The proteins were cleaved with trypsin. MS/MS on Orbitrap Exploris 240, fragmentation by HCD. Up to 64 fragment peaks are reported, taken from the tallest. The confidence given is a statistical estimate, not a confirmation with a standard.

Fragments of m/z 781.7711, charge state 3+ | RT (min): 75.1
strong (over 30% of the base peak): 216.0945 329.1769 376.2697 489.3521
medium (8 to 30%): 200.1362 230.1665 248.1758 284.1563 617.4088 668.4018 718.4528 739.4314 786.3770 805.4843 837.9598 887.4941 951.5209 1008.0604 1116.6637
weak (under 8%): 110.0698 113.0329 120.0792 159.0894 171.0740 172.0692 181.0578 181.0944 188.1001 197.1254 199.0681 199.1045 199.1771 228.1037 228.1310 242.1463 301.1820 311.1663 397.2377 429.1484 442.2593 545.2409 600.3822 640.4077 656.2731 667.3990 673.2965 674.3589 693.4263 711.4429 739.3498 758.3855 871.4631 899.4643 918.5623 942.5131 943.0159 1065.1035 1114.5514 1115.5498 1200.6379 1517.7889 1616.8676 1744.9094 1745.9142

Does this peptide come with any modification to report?
Yes. What should be reported: carbamidomethylation on C7 and a TMT 6/10/11-plex tag on K18.

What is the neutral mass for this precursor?
First m/z − 1.00728, then × 3: 2342.291 Da.

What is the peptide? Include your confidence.
TNLLQVC(+57.02)ERIPTISTQLK(+229.16) (prob. 99%)

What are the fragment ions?
181.0944 internal PT-H2O, 188.1001 a2, 199.0681 b2-NH3, 199.1045 internal PT, 200.1362 internal NL-CO, 216.0945 b2, 228.1310 internal NL, 230.1665 tag ion, 242.1463 internal LQ, 301.1820 a3, 311.1663 b3-H2O, 329.1769 b3, 376.2697 y1, 442.2593 b4, 489.3521 y2, 545.2409 internal VC(+57.02)ER, 600.3822 y3-NH3, 617.4088 y3, 693.4263 y10²⁺, 718.4528 y4, 805.4843 y5, 837.9598 y12²⁺, 887.4941 y13²⁺, 918.5623 y6, 942.5131 y14-H2O²⁺, 943.0159 y14-NH3²⁺, 951.5209 y14²⁺, 1008.0604 y15²⁺, 1114.5514 b9, 1115.5498 b9 iso1, 1116.6637 y8